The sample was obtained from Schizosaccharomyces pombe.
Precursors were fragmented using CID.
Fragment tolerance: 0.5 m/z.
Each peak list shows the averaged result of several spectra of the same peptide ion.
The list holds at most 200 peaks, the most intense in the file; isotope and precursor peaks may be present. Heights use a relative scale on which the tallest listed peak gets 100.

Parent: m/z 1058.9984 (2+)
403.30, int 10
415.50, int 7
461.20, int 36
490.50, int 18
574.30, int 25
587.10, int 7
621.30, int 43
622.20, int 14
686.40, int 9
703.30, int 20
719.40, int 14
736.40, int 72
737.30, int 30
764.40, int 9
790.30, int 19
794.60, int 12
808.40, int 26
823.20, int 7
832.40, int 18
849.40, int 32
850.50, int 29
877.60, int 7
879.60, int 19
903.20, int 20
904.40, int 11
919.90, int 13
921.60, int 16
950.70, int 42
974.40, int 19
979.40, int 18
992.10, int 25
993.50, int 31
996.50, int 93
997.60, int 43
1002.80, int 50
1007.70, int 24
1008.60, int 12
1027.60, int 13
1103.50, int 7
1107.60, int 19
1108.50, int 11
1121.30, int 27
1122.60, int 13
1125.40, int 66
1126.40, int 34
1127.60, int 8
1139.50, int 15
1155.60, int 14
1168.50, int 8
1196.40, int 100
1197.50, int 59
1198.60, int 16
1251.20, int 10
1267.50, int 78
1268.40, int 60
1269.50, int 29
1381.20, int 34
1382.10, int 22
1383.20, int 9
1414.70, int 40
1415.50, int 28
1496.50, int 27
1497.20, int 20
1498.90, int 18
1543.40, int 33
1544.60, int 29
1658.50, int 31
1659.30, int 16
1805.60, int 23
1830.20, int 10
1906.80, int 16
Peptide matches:
1) IPTFDEFAAEFLDMSNAAK (99%)
PTMs: none; Elemental formula: C96H141N21O31S; Monoisotopic mass: 2115.9823 Da; Matched intensity: 61%; Backbone bonds with an ion: 14 of 18; Protein's organism: Schizosaccharomyces pombe
Interpreted peaks:
* 403.30 = y4
* 574.30 = b5
* 621.30 = y6
* 622.20 = y6 M+1
* 703.30 = b6
* 736.40 = y7
* 737.30 = y7 M+1
* 832.40 = b7-H2O or y8-NH3
* 849.40 = y8
* 903.20 = b8-H2O or y16²⁺
* 974.40 = b9-H2O
* 979.40 = y9-NH3
* 996.50 = y9
* 997.60 = y9 M+1
* 1002.80 = y18²⁺
* 1103.50 = b10-H2O
* 1121.30 = b10
* 1125.40 = y10
* 1126.40 = y10 M+1
* 1196.40 = y11
* 1197.50 = y11 M+1
* 1267.50 = y12
* 1414.70 = y13
* 1415.50 = y13 M+1
* 1496.50 = b13
* 1543.40 = y14
* 1544.60 = y14 M+1
* 1658.50 = y15
* 1659.30 = y15 M+1
* 1805.60 = y16
* 1906.80 = y17